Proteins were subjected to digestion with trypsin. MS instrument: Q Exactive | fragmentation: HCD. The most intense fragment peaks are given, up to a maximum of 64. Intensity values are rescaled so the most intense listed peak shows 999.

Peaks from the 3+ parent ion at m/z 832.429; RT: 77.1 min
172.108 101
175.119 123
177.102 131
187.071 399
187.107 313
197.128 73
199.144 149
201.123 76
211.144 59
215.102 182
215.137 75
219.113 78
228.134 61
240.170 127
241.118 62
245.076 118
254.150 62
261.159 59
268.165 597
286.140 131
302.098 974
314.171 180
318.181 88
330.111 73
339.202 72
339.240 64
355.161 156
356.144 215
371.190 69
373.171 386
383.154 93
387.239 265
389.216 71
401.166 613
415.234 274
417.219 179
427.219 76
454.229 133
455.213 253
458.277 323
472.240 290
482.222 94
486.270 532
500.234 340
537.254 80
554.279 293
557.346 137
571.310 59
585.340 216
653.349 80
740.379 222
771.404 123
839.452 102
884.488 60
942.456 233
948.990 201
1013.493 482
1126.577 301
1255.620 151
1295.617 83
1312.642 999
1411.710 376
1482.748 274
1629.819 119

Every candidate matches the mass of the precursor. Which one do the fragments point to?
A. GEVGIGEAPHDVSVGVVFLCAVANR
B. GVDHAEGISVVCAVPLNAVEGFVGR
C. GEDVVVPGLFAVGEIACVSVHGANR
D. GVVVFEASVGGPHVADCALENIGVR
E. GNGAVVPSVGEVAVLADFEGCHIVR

C = GEDVVVPGLFAVGEIACVSVHGANR. b and y ions with a match: 3 for A, 1 for B, 19 for C, 1 for D and 2 for E.

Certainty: 0.99
Peak annotations: {"y1": 175.119, "b2": 187.071, "int(VS)": 187.107, "int(VP)": 197.128, "int(VV)": 199.144, "int(DV)": 215.102, "int(FA)": 219.113, "int(AVG)": 228.134, "int(ED)": 245.076, "int(VPG)": 254.150, "int(LF)": 261.159, "int(PGL)": 268.165, "int(VGE)": 286.140, "b3": 302.098, "int(DVV)": 314.171, "int(GLF)": 318.181, "int(GEIA)": 371.190, "a4": 373.171, "b4-H2O": 383.154, "int(GLFA)": 389.216, "b4": 401.166, "int(PGLF)": 415.234, "y4": 417.219, "a5": 472.240, "b5-H2O": 482.222, "int(PGLFA)": 486.270, "b5": 500.234, "y5-NH3": 537.254, "y5": 554.279, "int(PGLFAV)": 585.340, "y6": 653.349, "y7": 740.379, "y8": 839.452, "y9": 942.456, "y19^2+": 948.990, "y10": 1013.493, "y11": 1126.577, "y12": 1255.620, "y13-NH3": 1295.617, "y13": 1312.642, "y14": 1411.710, "y15": 1482.748, "y16": 1629.819}